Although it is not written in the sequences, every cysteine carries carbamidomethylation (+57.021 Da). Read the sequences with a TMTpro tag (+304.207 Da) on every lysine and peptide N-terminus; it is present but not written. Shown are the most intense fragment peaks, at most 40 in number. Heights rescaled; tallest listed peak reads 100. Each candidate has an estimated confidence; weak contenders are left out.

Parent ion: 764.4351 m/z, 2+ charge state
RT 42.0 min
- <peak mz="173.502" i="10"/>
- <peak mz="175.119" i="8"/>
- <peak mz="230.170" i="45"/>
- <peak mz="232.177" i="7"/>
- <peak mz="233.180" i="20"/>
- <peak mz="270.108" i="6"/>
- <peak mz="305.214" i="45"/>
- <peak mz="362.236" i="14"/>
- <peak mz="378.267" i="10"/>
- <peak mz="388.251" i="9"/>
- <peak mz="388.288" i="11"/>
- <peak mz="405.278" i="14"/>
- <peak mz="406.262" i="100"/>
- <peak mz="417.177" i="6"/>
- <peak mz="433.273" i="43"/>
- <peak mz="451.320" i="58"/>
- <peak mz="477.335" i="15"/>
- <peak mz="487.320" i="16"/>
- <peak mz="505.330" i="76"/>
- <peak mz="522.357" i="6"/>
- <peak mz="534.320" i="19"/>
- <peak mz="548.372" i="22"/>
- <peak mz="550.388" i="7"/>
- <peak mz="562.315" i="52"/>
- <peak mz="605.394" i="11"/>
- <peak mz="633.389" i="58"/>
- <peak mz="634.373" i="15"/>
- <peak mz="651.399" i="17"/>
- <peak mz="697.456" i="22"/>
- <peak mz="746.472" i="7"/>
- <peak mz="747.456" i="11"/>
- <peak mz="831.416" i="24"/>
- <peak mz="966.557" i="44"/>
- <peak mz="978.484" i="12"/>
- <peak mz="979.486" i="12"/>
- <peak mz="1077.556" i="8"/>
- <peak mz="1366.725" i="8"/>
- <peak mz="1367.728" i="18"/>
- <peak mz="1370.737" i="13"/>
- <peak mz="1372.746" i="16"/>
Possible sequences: {"QEPGDFVK": 0.99}
Modifications: only the fixed ones
Monoisotopic mass: 1526.8590 Da
Error: -2.2 ppm
Matched intensity: 41%
Bonds covered: 5 of 7
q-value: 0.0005
Source protein: Gamma-aminobutyric acid receptor subunit alpha-3 (Gabra3, P20236)
Protein positions: 35-42
Taxon: Rattus norvegicus
Peak identities:
  451.320 y1
  550.388 y2
  697.456 y3
  966.557 y6
  433.273 b1
  562.315 b2
  831.416 b5
  978.484 b6
  1077.556 b7
  405.278 a1
  534.320 a2
  270.108 internal PGD
  417.177 internal PGDF
  305.214 cleaved tag
  979.486 b6 M+1

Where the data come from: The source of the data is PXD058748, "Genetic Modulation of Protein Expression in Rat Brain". The origin of the sample is Rattus norvegicus. Sample details: material: whole brain. Peptides were generated by digestion with trypsin. Tandem mass spectra were obtained on Orbitrap Fusion by means of HCD fragmentation.